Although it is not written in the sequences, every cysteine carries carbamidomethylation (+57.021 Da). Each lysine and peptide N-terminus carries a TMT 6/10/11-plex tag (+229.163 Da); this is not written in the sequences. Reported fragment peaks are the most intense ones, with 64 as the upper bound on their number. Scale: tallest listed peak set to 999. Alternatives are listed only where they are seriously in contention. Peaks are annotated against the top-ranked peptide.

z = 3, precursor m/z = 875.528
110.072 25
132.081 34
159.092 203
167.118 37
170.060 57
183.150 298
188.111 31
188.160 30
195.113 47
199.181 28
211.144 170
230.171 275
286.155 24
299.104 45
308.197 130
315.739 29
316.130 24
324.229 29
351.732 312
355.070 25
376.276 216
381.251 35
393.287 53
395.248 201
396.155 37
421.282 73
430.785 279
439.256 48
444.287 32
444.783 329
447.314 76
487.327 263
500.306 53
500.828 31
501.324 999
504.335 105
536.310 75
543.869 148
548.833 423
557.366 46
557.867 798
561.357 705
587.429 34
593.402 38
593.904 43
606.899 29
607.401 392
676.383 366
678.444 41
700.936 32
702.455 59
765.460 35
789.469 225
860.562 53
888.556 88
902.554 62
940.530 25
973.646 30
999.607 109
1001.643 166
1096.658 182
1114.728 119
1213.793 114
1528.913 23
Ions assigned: 376.276 = y1; 447.314 = y2; 504.335 = y3; 561.357 = y4; 676.383 = y5; 789.469 = y6; 902.554 = y7; 999.607 = y8; 500.306 = y8 2+; 1096.658 = y9; 548.833 = y9 2+; 587.429 = b1; 702.455 = b2; 351.732 = b2 2+; 395.248 = b3 2+; 888.556 = b4; 444.783 = b4 2+; 1001.643 = b5; 501.324 = b5 2+; 1114.728 = b6; 557.867 = b6 2+; 1213.793 = b7; 607.401 = b7 2+; 1528.913 = b9; 860.562 = a4; 973.646 = a5; 167.118 = int(PP-CO); 183.150 = int(PI-CO); 195.113 = int(PP); 211.144 = int(PI); 286.155 = int(VW); 308.197 = int(PPI); 316.130 = int(WE); 324.229 = int(PII); 421.282 = int(PPII); 439.256 = int(PIID); 536.310 = int(PPIID); 159.092 = imm. W; 230.171 = cleaved tag
Ranking:
1. KDSVLLVWEPPIIDGGAK (99%)
Mods: only the fixed ones
Chemical formula: C114[13C]12H205N24[15N]3O32
Intensity explained: 84%
Backbone bonds with an ion: 16 of 17
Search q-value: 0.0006
Species: Mus musculus
Precursor neutral mass: 2623.562 Da

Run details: The sample comes from Mus musculus. Conditions of this sample: strain: C57BL/6 background; material: tibialis anterior muscle; health: mixed: healthy and Duchenne muscular dystrophy models; time: 80 weeks of age; multiplexed genotypes: wild type, mdx, mdx52 (3 mice each); fraction: IEF fraction 56. The digest was prepared with trypsin. How were the spectra acquired? On Q Exactive, using HCD.